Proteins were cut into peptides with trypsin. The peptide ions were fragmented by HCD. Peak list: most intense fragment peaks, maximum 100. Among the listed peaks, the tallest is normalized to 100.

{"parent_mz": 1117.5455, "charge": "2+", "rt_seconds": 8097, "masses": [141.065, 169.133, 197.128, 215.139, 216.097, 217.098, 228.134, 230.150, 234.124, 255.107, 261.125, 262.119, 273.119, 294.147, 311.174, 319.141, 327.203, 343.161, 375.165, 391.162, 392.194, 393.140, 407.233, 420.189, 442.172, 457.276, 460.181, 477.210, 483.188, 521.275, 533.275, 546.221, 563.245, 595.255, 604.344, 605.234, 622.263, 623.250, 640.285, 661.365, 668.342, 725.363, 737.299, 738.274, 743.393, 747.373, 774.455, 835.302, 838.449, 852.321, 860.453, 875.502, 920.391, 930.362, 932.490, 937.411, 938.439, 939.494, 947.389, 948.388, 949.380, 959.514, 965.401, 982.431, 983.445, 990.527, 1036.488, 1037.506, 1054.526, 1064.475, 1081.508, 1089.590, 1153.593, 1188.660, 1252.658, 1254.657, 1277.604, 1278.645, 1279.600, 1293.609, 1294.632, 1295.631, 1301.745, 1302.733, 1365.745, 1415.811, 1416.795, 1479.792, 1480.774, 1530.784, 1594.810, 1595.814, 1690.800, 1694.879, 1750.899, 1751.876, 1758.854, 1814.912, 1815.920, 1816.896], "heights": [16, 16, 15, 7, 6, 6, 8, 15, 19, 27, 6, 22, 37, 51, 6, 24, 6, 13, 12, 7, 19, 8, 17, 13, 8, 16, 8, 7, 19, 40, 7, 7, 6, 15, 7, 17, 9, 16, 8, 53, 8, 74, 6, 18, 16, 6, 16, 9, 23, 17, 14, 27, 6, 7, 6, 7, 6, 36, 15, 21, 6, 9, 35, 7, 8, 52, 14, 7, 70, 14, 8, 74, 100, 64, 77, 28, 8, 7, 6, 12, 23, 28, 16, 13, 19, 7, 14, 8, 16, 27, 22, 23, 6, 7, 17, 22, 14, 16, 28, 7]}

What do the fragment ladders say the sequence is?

Precursor: m/z 1117.5455; charge: 2+; neutral mass: 2233.076 Da.

y series read C-terminus first; origin at water plus a proton (19.018):
y2 294.147: +275.129 = a gap that may be F + Q, or K + M(+15.99) (this step gives no order)
y3 407.233: +113.086 = L/I
y4 521.275: +114.042 = N
y5 668.342: +147.067 = F
y6 725.363: +57.021 = G
y7 838.449: +113.086 = L/I
y8 939.494: +101.045 = T
y9 1054.526: +115.032 = D
y10 1153.593: +99.067 = V
y11 1252.658: +99.065 = V
y12 1365.745: +113.087 = L/I
y13 1479.792: +114.047 = N
y14 1594.810: +115.018 = D
y16 1814.912: +220.102 = a gap that may be G + Y (this step gives no order)
From the last y ion to the whole peptide (MH+): 419.17 = a gap, left open

From a start of one proton (1.007), the b ions read from the N-terminal end:
b ion 273.119: +272.112 = a gap, left open
b ion 420.189: +147.070 = F
b ion 477.210: +57.021 = G
b ion 640.285: +163.075 = Y
b ion 982.431: +342.146 = a gap, left open
b ion 1081.508: +99.077 = V

Reading, N- to C-terminus: <gap 272.112>FGYDNLVVDTLGFNL<gap 275.129> (unresolved stretches are given as masses). L = Leu or Ile.

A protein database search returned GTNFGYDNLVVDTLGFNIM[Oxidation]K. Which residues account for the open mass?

- GTN: calculated 272.112, observed 272.112
- M[Oxidation]K: calculated 275.130, observed 275.129
Total: 2233.073 Da calculated, 2233.076 Da from the precursor.

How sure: high, 99%
What each peak is: 294.147 y(2)+, 407.233 y(3)+, 521.275 y(4)+, 668.342 y(5)+, 725.363 y(6)+, 838.449 y(7)+, 939.494 y(8)+, 1054.526 y(9)+, 1153.593 y(10)+, 1252.658 y(11)+, 1365.745 y(12)+, 1479.792 y(13)+, 1594.810 y(14)+, 1814.912 y(16)+, 273.119 b(3)+, 420.189 b(4)+, 477.210 b(5)+, 640.285 b(6)+, 982.431 b(9)+, 1081.508 b(10)+, 230.150 y(2)-CH4SO+, 457.276 y(4)-CH4SO+, 604.344 y(5)-CH4SO+, 661.365 y(6)-CH4SO+, 774.455 y(7)-CH4SO+, 875.502 y(8)-CH4SO+, 990.527 y(9)-CH4SO+, 1037.506 y(9)-NH3+, 1089.590 y(10)-CH4SO+, 1188.660 y(11)-CH4SO+, 1301.745 y(12)-CH4SO+, 1750.899 y(16)-CH4SO+, 141.065 b(2)-H2O+, 255.107 b(3)-H2O+, 460.181 b(5)-NH3+, 622.263 b(6)-H2O+, 623.250 b(6)-NH3+, 737.299 b(7)-H2O+, 738.274 b(7)-NH3+, 852.321 b(8)-NH3+, 965.401 b(9)-NH3+, 1064.475 b(10)-NH3+, 392.194 a(4)+, 197.128 TL-H2O internal, 215.139 TL internal, 216.097 TN internal, 228.134 NL internal, 234.124 NF-CO internal, 261.125 IM[Oxidation] internal, 262.119 NF internal, 319.141 NFG internal, 327.203 NLV internal, 343.161 DNL internal, 393.140 YDN internal, 483.188 FGYD internal, 1595.814 y(14)+ iso1, 1815.920 y(16)+ iso1